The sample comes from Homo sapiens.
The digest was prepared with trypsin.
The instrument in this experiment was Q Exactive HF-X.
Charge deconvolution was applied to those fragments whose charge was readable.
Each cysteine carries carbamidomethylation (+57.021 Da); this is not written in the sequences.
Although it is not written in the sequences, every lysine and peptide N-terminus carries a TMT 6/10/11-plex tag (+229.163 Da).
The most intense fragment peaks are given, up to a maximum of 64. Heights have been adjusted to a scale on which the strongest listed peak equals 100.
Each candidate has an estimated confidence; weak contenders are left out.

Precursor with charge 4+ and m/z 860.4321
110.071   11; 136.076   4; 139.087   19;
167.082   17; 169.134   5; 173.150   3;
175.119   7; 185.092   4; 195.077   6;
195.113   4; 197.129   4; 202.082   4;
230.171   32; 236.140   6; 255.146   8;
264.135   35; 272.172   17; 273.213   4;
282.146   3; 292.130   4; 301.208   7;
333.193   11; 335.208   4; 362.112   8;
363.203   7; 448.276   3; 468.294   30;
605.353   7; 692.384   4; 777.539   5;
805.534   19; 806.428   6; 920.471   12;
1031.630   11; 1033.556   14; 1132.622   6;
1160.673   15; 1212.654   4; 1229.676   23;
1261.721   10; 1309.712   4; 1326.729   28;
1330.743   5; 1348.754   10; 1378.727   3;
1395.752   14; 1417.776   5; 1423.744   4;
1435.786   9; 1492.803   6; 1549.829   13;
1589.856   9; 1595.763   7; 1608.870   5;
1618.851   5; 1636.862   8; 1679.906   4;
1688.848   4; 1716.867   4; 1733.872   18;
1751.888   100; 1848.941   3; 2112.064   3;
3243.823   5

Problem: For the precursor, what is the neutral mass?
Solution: 3437.699 Da, from (m/z − 1.00728) × 4.

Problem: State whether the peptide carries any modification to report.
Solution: Yep: phosphorylation on S15.

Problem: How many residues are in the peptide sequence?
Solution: A total of 27 residues.

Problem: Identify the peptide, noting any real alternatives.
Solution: AFKPEETSSNSDPPS[Phospho]PPVLNNSHPVPR
Confidence in the match: 99%

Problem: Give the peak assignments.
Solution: 110.071 = imm(H), 169.134 = int. PV-CO, 175.119 = y1+, 195.113 = int. PP, 197.129 = int. PV, 202.082 = int. SN, 230.171 = tag ion, 255.146 = y2-NH3+, 272.172 = y2+, 273.213 = a1+, 301.208 = b1+, 362.112 = int. PPS[Phospho], 448.276 = b2+, 468.294 = y4+, 605.353 = y5+, 692.384 = y6+, 777.539 = a3+, 805.534 = b3+, 806.428 = y7+, 920.471 = y8+, 1031.630 = b5+, 1033.556 = y9+, 1132.622 = y10+, 1160.673 = b6+, 1212.654 = y11-NH3+, 1229.676 = y11+, 1261.721 = b7+, 1309.712 = y12-NH3+, 1326.729 = y12+, 1330.743 = b8-H2O+, 1348.754 = b8+, 1395.752 = y13-H3PO4+, 1417.776 = b9-H2O+, 1435.786 = b9+, 1492.803 = y14-H3PO4+, 1549.829 = b10+, 1589.856 = y15-H3PO4+, 1608.870 = a11+, 1618.851 = b11-H2O+, 1636.862 = b11+, 1733.872 = b12-H2O+, 1751.888 = b12+, 1848.941 = b13+, 2112.064 = b16-H3PO4+

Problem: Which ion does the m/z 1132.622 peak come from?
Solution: The peak at m/z 1132.622 is the ion y10+, which here means the last 10 residues (VLNNSHPVPR), charge 1+.

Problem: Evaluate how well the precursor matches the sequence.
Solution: From the calculated m/z, 860.4328, an error of -0.9 ppm follows.

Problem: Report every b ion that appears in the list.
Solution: b1, b2, b3, b5, b6, b7, b8, b9, b10, b11, b12 and b13.